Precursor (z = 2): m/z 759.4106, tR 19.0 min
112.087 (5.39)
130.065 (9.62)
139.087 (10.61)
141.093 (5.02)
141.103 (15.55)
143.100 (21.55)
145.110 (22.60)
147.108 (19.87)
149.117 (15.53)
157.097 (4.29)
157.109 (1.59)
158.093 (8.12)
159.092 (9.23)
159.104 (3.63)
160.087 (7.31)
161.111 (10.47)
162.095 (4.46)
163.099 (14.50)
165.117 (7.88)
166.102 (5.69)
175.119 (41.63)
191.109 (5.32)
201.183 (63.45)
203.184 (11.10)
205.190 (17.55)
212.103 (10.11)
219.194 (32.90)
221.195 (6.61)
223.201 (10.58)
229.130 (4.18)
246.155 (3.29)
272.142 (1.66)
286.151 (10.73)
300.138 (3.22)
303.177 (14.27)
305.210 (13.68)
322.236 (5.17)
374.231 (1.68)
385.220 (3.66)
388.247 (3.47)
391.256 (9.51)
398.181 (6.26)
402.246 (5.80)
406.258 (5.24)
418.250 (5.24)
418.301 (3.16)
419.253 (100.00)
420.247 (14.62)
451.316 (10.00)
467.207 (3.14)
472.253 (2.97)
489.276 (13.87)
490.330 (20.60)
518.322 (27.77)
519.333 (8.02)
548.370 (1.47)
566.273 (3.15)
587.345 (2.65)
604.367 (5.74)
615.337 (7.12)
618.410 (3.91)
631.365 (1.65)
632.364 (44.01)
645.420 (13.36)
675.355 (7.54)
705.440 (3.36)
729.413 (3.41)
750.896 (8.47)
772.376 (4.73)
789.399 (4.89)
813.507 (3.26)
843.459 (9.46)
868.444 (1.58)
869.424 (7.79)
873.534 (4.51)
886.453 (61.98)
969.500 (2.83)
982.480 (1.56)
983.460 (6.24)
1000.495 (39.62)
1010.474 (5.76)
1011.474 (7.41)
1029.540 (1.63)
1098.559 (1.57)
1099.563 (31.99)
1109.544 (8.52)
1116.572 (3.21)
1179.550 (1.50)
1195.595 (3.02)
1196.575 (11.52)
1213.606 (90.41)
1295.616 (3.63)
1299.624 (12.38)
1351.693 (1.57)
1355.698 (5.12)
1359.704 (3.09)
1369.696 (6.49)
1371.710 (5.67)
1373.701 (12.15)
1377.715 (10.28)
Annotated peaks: {"R-NH3 immonium": 112.087, "int(VG)": 157.097, "y1-H2O+": 157.109, "y1-NH3+": 158.093, "W immonium": 159.092, "y1+": 175.119, "int(NP)": 212.103, "y2-NH3+": 229.130, "y2+": 246.155, "y3-NH3+": 286.151, "y3+": 303.177, "whole tag": 305.210, "y4-NH3+": 385.220, "a1+": 391.256, "int(PNW)": 398.181, "y4+": 402.246, "b1+": 419.253, "y5-NH3+": 472.253, "y5+": 489.276, "a2+": 490.330, "b2+": 518.322, "a3+": 604.367, "b3-NH3+": 615.337, "b3+": 632.364, "y6+": 675.355, "b4+": 729.413, "precursor-NH3++": 750.896, "y7-NH3+": 772.376, "y7+": 789.399, "b5+": 843.459, "y8-H2O+": 868.444, "y8-NH3+": 869.424, "y8+": 886.453, "y9-H2O+": 982.480, "y9-NH3+": 983.460, "y9+": 1000.495, "b6+": 1029.540, "b7-H2O+": 1098.559, "y10+": 1099.563, "b7+": 1116.572}
Suggested sequence: (itraq8)-NVNPNWSVGAR 0.99
Modifications: an iTRAQ 8-plex tag on the N-terminus | Chemical formula: C59[13C]7H104N21[15N]O19 | Calculated monoisotopic mass: 1516.8053 Da | Mass error: +0.9 ppm | Backbone bonds with an ion: 10 of 10 | Measured neutral mass: 1516.807 Da | Residues whose order the peaks leave open: none
Probable co-eluting peptide: (itraq8)-TIVSPAPPK(itraq8), charge 2, m/z 759.48; its peaks: y1+ 451.316, y2+ 548.370, b3+ 618.410, y3+ 645.420, b4+ 705.440, y5+ 813.507, b6+ 873.534

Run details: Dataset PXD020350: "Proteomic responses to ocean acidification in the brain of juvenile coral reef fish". Material from Acanthochromis polyacanthus was analysed. Conditions of this sample: material: whole brain; time: juvenile, 5 weeks old; extract: protein, tryptic peptides, SCX fractionated; mixed channels: control and elevated CO2 (short-term, long-term, inter-generational) for sensitive and tolerant parental phenotypes. Enzymatic digestion was performed using trypsin. Instrument = Q Exactive HF.